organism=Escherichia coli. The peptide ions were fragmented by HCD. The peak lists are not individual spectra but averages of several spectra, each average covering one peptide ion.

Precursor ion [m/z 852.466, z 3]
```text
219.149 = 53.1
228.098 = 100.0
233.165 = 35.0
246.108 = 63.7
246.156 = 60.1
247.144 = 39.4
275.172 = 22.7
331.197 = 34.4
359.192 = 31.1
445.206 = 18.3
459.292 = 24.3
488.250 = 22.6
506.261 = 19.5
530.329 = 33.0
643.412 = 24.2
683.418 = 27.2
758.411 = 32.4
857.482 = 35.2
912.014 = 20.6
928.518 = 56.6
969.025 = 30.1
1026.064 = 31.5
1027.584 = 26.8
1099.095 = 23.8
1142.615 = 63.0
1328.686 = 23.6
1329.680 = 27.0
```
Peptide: SSAIFINAGRGPVVDEN(deam)ALIAALQK, medium, 80%; or SSAIFIN(deam)AGRGPVVDENALIAALQK, very low, 10%
Too few site-determining ions to place the modification firmly.
From protein: Glyoxylate/hydroxypyruvate reductase B (ghrB, P37666)
Location: 228-252
Taxon: Escherichia coli
Marked peaks, assuming the first: b3-H2O = 228.098, b3 = 246.108, y2 = 275.172, a4 = 331.197, b4 = 359.192, y4 = 459.292, b5-H2O = 488.250, b5 = 506.261, y5 = 530.329, y6 = 643.412, y19++ = 969.025, y21++ = 1099.095